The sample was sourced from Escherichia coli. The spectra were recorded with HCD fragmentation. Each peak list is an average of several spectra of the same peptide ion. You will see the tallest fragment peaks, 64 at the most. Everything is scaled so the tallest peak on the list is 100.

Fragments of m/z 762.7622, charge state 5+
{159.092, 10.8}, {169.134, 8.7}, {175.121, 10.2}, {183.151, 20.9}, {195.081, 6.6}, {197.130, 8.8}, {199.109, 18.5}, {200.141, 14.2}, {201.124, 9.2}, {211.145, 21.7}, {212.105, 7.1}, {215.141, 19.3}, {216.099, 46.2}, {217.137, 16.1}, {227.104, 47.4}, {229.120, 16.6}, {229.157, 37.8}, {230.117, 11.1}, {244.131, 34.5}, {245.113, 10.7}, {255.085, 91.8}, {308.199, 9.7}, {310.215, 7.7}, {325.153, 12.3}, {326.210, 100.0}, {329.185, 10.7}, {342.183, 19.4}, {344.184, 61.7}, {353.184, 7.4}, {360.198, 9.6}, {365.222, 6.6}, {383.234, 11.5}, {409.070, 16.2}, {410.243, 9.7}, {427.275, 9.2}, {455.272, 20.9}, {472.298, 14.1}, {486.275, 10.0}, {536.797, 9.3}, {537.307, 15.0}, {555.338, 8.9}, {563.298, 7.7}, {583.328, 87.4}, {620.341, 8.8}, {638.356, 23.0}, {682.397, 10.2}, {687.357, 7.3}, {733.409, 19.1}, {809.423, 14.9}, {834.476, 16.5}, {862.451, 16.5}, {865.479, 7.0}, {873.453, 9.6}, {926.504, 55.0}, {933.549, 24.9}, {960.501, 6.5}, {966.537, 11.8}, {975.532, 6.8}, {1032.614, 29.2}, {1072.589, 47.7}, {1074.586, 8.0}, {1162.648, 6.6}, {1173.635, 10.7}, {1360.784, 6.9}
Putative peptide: MLVSSDKLSNDPMN[Deamidated]VIDWVN[Deamidated]MFALAVNEENAAGGR [10%] / MLVSSDKLSN[Deamidated]DPMN[Deamidated]VIDWVNMFALAVNEENAAGGR [5%] / MLVSSDKLSN[Deamidated]DPMNVIDWVN[Deamidated]MFALAVNEENAAGGR [5%] / MLVSSDKLSNDPMN[Deamidated]VIDWVNMFALAVN[Deamidated]EENAAGGR [5%]
The doubt is over which residue is modified.
Matched peaks, assuming the first: 342.183 -> y(4)-H2O+, 217.137 -> a(2)+, 159.092 -> Imm-W, 175.121 -> y(1)+, 360.198 -> y(4)+, 873.453 -> b(16)++